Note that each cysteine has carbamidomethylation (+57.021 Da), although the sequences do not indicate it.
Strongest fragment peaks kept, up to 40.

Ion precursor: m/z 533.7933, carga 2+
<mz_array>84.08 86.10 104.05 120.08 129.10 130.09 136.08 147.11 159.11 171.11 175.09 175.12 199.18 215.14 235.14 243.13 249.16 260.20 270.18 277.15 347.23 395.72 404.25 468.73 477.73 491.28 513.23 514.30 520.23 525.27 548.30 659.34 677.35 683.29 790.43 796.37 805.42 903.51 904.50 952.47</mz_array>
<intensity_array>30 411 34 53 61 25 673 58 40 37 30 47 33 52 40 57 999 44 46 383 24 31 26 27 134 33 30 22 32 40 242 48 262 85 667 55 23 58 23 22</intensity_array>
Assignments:
- y1+ +K, 147.11
- y2+ +L, 260.20
- y3+ +S, 347.23
- y4+ +G, 404.25
- y5+ +S, 491.28
- y6+ +G, 548.30
- y7+ +E, 677.35
- y8+ +I, 790.43
- y8++, 395.72
- y9+ +I, 903.51
- b2+ +YI, 277.15
- y1-H2O+, 129.10
- y1-NH3+, 130.09
- y7-H2O+, 659.34
- a2+, 249.16
- int IE-CO, 215.14
- int IE, 243.13
- K-NH3 immonium, 84.08
- L/I immonium, 86.10
- Y immonium, 136.08
Candidates, best first:
  YIIEGSGSLK (confidence 99%)
Formula: C48H79N11O16 | Theoretical neutral mass: 1065.5706 Da | Mass error: +1.3 ppm | Backbone bonds with an ion: 9 of 9 | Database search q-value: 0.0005 | Protein's organism: Psylliodes chrysocephalus | Precursor neutral mass: 1065.572 Da
Probably co-isolated: LGVIYCANR/2 at m/z 533.28, with b2+ 171.11, y1+ 175.12, b3+ 270.18, y4+ 520.23, y5+ 683.29, y6+ 796.37, y8+ 952.47

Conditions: Sample source (organism): Psylliodes chrysocephalus. Conditions of this sample: material: whole body, adult females (pool of 4). The protease here was trypsin. Instrument: Q Exactive (fragmentation by HCD).